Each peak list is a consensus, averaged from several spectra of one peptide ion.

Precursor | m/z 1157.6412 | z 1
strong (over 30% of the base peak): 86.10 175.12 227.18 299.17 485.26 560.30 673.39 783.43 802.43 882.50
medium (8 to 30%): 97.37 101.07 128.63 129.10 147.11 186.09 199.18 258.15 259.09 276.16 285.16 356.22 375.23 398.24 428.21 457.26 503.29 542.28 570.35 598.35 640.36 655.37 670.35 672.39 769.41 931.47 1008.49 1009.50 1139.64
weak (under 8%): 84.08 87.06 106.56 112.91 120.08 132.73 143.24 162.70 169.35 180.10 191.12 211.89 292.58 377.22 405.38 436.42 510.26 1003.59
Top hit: LLEELGQVEK
ID confidence: confident, 99%
Monoisotopic mass: 1156.6340 Da | Bonds covered: 8 of 9 | Protein match: Transcription antitermination protein NusB (nusB, P0A780) | Species: Escherichia coli
Assigned peaks: 147.11 (y1 +K); 276.16 (y2 +E); 375.23 (y3 +V); 503.29 (y4 +Q); 560.30 (y5 +G); 673.39 (y6 +L); 802.43 (y7 +E); 227.18 (b2 +LL); 356.22 (b3 +E); 485.26 (b4 +E); 598.35 (b5 +L); 655.37 (b6 +G); 783.43 (b7 +Q); 882.50 (b8 +V); 129.10 (y1-H2O); 258.15 (y2-H2O); 199.18 (a2); 457.26 (a4); 570.35 (a5); 1139.64 (precursor-H2O); 186.09 (int(GQ)); 259.09 (int(EE)); 285.16 (int(GQV)); 299.17 (int(LGQ)); 398.24 (int(LGQV)); 428.21 (int(ELGQ)); 84.08 (imm. K-NH3); 86.10 (imm. L/I); 101.07 (imm. Q)

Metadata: The sample was obtained from Escherichia coli. Fragmentation technique: HCD.